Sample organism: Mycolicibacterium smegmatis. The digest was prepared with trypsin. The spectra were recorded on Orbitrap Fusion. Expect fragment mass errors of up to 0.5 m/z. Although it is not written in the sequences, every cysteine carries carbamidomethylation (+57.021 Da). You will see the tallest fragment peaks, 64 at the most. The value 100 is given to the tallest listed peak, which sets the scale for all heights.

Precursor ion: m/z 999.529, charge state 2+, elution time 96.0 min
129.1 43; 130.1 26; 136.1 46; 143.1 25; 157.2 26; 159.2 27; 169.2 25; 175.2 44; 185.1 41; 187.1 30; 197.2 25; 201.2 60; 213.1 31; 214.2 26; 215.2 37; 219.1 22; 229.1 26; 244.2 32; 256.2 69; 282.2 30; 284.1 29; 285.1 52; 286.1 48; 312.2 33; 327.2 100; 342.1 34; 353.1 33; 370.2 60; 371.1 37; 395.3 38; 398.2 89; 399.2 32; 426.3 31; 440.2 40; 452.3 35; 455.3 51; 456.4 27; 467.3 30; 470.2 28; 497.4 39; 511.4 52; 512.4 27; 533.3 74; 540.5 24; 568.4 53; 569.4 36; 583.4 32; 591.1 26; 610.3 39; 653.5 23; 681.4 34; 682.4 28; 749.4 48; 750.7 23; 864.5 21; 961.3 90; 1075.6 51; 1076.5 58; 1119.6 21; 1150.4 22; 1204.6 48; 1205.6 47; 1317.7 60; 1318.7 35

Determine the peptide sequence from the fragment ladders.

Precursor m/z 999.529 at 2+ works out to 1997.043 Da neutral mass.

y series | from C-terminus | start H2O + H+ (19.018):
y1 175.2: +156.2 = R
y(n) 533.3: +358.1 = an unassigned stretch
y(n) 749.4: +216.1 = a gap (could be D + T, or E + S, in either order)
y(n) 864.5: +115.1 = D
y(n) 1075.6: +211.1 = a gap (could be N + P, in either order)
y(n) 1204.6: +129.0 = E
y(n) 1317.7: +113.1 = L/I
What remains between the final y ion and the whole peptide (MH+)? 680.4 = an unassigned stretch

b series from the N-terminal end, starting value H+ (1.007):
b2 143.1: +142.1 = possibly A + A
b3 256.2: +113.1 = L/I
b4 327.2: +71.0 = A
b5 398.2: +71.0 = A
b6 511.4: +113.2 = L/I
b7 568.4: +57.0 = G
b8 681.4: +113.0 = L/I

So far the sequence reads [142.1]LAALGLLE[211.1]D[216.1][358.1]R, with masses in place of the unread parts. L = Leu or Ile.

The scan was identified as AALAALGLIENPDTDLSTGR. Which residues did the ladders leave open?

142.1: AA, 142.074 by calculation
211.1: NP, 211.096 by calculation
216.1: TD, 216.075 by calculation
358.1: LSTG, 358.185 by calculation
Peptide mass: 1997.043 Da (calculated).

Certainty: 0.99
Peak labels: 143.1: b(2), 157.2: y(1)-H2O, 175.2: y(1), 256.2: b(3), 327.2: b(4), 370.2: a(5), 398.2: b(5), 399.2: b(5)+i, 511.4: b(6), 533.3: y(5), 568.4: b(7), 653.5: a(8), 681.4: b(8), 749.4: y(7), 864.5: y(8), 1075.6: y(10), 1204.6: y(11), 1317.7: y(12), 1318.7: y(12)+i